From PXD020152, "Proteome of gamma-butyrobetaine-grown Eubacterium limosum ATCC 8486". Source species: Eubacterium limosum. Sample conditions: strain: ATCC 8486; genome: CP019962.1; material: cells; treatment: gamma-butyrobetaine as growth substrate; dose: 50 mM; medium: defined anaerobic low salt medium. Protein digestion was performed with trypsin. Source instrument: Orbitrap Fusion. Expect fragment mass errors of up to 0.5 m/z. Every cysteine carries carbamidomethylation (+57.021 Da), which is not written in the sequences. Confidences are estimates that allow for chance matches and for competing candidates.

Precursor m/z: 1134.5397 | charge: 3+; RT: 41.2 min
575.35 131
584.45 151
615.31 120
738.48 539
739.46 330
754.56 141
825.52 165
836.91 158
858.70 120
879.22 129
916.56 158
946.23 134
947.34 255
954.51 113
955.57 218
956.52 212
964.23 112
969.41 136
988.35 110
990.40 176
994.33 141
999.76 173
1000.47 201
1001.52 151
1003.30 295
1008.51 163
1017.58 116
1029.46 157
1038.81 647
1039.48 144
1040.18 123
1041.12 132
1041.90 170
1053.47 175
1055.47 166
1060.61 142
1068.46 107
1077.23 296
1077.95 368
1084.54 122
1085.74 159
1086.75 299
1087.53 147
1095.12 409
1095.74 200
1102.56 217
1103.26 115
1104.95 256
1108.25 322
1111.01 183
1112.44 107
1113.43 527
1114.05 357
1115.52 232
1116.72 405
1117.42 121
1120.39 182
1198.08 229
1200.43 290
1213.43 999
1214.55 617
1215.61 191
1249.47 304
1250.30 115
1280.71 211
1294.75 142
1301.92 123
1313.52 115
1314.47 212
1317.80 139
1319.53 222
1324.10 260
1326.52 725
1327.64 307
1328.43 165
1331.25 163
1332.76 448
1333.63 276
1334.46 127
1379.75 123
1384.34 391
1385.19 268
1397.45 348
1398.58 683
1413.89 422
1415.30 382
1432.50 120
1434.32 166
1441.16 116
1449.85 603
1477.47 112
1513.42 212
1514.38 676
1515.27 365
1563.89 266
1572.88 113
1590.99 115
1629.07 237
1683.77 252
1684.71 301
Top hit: DYVASVEN[Deamidated]ELKPMLEDGIAICDTVYAEVEK [80%]
Peak identities:
mz,ion
1213.43,y10+
1326.52,y11+
1514.38,b27++
1038.81,b19++
1214.55,y10+ 13C
1449.85,b26++
1332.76,b24++
1413.89,b25++
1095.12,b20++
1384.34,y24++
1397.45,y12+
1327.64,y11+ 13C
1249.47,b11+
1563.89,b28++
1319.53,y23++
1053.47,y9+
575.35,y5+
879.22,b8+
1250.30,b11+ 13C
1477.47,y26++ or b13+